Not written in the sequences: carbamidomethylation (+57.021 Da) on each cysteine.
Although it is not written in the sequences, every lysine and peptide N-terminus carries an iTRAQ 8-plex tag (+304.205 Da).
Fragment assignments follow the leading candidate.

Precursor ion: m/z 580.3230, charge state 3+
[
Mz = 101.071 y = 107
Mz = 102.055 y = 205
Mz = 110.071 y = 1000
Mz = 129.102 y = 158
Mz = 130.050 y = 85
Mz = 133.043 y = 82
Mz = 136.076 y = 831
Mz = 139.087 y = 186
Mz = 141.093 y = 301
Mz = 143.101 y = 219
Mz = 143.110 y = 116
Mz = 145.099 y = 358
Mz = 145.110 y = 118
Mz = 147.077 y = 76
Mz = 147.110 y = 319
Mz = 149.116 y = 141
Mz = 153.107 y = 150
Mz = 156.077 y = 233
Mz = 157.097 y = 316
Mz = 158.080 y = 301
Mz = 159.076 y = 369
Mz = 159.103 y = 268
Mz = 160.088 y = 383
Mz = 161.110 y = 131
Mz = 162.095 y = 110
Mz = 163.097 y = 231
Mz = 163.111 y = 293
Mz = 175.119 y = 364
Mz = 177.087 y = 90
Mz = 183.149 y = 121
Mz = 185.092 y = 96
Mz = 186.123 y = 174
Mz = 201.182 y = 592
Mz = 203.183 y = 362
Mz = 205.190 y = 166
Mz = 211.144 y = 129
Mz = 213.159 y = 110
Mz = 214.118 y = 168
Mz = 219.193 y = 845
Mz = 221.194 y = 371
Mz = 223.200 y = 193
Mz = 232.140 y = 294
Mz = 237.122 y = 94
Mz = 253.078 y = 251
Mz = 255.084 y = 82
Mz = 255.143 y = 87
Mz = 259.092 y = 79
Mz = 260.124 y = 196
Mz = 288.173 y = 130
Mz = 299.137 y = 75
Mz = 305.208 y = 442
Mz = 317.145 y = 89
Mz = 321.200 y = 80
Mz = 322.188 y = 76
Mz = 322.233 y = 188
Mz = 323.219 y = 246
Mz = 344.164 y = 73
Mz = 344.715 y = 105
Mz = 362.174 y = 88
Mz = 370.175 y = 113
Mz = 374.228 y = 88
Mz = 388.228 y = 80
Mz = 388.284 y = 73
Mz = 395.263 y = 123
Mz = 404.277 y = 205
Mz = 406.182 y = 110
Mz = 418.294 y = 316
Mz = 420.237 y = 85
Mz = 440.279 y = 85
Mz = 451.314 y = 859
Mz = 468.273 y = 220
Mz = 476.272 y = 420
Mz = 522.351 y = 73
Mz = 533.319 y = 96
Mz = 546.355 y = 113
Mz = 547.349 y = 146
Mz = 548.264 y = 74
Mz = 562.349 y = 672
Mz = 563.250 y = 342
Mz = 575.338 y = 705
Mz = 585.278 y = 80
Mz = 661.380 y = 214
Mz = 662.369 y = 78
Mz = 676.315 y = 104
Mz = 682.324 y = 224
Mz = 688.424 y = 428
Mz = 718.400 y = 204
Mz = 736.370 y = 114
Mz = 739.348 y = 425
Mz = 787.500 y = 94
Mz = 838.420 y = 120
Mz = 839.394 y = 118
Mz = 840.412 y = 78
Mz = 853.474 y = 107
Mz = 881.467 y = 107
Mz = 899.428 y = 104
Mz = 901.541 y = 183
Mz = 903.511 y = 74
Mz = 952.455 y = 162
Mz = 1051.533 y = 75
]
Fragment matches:
| m/z | ion |
|---|---|
| 175.119 | y1 |
| 232.140 | y2 |
| 585.278 | y5 |
| 682.324 | y6 |
| 739.348 | y7 |
| 370.175 | y7 2+ |
| 838.420 | y8 |
| 952.455 | y9 |
| 1051.533 | y10 |
| 476.272 | b2 |
| 575.338 | b3 |
| 688.424 | b4 |
| 787.500 | b5 |
| 901.541 | b6 |
| 547.349 | a3 |
| 110.071 | Imm-H |
Possible sequences:
* GNVLVNVGPTHDGR: 0.99
PTMs: only the fixed ones | Formula: C67[13C]7H123N24[15N]O23 | Explained intensity: 22% | Bonds covered: 10 of 13 | Protein: Putative alpha-L-fucosidase (C7M84_010471, A0A3R7PGP7) | Protein's organism: Penaeus vannamei | Specificity: one end was not made by the enzyme | Residues whose order the peaks leave open: G1-N2, T10-D12

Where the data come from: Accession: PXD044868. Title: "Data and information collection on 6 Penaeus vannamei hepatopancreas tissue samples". The sample is from Penaeus vannamei. Experimental condition: material: hepatopancreas; treatment: white spot syndrome virus infection; time: 12 h post infection. Digestion enzyme: trypsin. Acquisition instrument: Q Exactive HF.